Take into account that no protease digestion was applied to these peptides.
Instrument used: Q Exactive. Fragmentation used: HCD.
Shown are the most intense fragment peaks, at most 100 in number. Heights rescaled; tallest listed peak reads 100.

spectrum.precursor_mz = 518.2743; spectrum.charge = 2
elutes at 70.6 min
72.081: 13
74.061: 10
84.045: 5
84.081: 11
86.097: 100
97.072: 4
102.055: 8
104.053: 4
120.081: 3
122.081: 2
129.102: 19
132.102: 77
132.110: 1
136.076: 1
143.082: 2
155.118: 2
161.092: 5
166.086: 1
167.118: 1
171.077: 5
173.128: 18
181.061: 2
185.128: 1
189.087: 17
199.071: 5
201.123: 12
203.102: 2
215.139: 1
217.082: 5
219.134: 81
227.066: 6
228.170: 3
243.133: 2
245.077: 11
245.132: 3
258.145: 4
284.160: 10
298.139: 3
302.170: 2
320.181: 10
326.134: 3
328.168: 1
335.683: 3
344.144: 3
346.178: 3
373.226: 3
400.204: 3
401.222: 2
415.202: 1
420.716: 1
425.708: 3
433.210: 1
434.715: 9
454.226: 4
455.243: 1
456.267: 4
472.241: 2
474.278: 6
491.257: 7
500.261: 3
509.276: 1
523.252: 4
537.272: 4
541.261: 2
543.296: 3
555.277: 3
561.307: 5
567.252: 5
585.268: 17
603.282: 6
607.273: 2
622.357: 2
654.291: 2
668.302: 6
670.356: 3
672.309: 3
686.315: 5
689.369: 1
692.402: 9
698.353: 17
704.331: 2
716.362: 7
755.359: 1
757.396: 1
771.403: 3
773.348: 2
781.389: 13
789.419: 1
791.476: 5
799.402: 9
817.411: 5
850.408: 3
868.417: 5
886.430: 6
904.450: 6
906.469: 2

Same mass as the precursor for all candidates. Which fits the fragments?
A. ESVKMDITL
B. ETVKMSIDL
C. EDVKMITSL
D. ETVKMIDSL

Selected: C, EDVKMITSL. A count of matched b and y ions gives 3 for A, 3 for B, 12 for C and 4 for D.

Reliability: firm
Matched peaks:
imm(V) 72.081
imm(T) 74.061
imm(E-H2O) 84.045
imm(K-NH3) 84.081
imm(L/I) 86.097
a1 102.055
imm(M) 104.053
y1 132.102
internal-TS-CO 161.092
internal-TS-H2O 171.077
internal-TS 189.087
y2-H2O 201.123
internal-IT 215.139
a2 217.082
y2 219.134
b2-H2O 227.066
internal-VK 228.170
b2 245.077
internal-MI 245.132
y3-H2O 302.170
y3 320.181
b3-H2O 326.134
internal-MIT-H2O 328.168
b3 344.144
internal-MIT 346.178
internal-KMI 373.226
b7-H2O^2 400.204
internal-MITS 433.210
b4-H2O 454.226
b4 472.241
internal-KMIT 474.278
b5-H2O 585.268
b5 603.282
y6 692.402
b6-H2O 698.353
b6 716.362
a7 789.419
y7 791.476
b7-H2O 799.402
b7 817.411
b8-H2O 886.430
b8 904.450